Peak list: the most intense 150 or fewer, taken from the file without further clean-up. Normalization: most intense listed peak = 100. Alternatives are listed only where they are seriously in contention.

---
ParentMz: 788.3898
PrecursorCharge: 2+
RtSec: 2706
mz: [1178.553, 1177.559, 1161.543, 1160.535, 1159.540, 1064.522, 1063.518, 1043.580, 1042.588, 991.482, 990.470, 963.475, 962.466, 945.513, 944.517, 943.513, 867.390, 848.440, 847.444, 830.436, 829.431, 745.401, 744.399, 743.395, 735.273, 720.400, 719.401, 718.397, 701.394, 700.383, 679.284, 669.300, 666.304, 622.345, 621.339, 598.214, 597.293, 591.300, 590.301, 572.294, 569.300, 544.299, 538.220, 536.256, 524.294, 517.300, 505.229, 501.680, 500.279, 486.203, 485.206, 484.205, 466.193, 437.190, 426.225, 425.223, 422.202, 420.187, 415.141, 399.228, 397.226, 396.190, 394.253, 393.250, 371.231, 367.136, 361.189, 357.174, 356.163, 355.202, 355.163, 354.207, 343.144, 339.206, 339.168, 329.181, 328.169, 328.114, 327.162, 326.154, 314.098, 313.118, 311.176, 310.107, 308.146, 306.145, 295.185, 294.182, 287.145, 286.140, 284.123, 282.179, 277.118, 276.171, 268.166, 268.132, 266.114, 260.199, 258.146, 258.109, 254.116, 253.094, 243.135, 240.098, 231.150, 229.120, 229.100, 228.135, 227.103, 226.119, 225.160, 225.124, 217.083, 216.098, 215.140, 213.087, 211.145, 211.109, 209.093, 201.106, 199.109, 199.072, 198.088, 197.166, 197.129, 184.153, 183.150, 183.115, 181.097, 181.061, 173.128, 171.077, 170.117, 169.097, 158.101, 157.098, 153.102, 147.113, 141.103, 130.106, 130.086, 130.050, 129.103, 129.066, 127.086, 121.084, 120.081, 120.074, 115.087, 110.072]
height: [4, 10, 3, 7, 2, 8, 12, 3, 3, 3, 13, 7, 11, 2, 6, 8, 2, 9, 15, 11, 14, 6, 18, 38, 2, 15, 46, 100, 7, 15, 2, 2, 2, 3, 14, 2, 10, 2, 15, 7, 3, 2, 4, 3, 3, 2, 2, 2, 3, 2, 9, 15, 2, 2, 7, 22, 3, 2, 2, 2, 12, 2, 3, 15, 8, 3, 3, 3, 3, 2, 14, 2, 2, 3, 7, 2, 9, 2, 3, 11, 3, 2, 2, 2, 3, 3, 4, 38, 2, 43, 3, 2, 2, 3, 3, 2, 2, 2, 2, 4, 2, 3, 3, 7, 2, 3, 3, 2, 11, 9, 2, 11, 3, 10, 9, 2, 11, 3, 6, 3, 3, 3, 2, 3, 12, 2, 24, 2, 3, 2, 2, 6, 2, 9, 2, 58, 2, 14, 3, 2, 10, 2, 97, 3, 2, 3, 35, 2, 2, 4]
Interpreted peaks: y6 = 718.397, a2 = 129.103, b2 = 157.098, y6 iso1 = 719.401, b3 = 286.140, y2 = 294.182, F immonium = 120.081, internal PPMV = 425.223, y3 = 393.250, y6 iso2 = 720.400, y7 = 847.444, y5 = 621.339, y7-H2O = 829.431, y1 = 147.113, y9 = 1063.518, y8 = 962.466, internal EL-H2O = 225.124, y7-H2O iso1 = 830.436, internal EP = 227.103, internal PPM = 326.154, y10 = 1177.559, y1-NH3 = 130.086, b6-NH3 = 597.293, internal NT = 216.098, y7 iso1 = 848.440, internal PMV = 328.169, internal EL-CO = 215.140, y9 iso1 = 1064.522, a4 = 371.231, internal PPMV iso1 = 426.225, internal PPMVF = 572.294, y10-NH3 = 1160.535, y8 iso1 = 963.475, internal EP-H2O = 209.093, y2 iso1 = 295.185, y10 iso1 = 1178.553, y2-H2O = 276.171, y10-NH3 iso1 = 1161.543, internal PM = 229.100, internal EL = 243.135, y5 iso1 = 622.345, internal EP-CO = 199.109, internal TD-H2O = 199.072, internal TD = 217.083, internal VE-H2O = 211.109, y4 = 524.294, internal PM-CO = 201.106, internal VE = 229.120, F immonium iso1 = 121.084, y3 iso1 = 394.253, a3 = 258.146, b4 = 399.228, a2 iso1 = 130.106, y10-H2O = 1159.540, b2 iso1 = 158.101, internal LNT = 329.181, b3 iso1 = 287.145, internal LN = 228.135, b3-H2O = 268.132, internal NT-H2O = 198.088
Assignment: GVELNTDEPPMVFK (prob. 0.99)
Mods: none | Chemical formula: C70H110N16O23S | Share of listed intensity explained: 65% | Source protein: Ubiquitin carboxyl-terminal hydrolase 14 (USP14, P54578) | Residues: 17-30 | Species: Homo sapiens | Order not fixed by the main ion series: G1-V2

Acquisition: Taxonomy: Homo sapiens. Frag. method: HCD.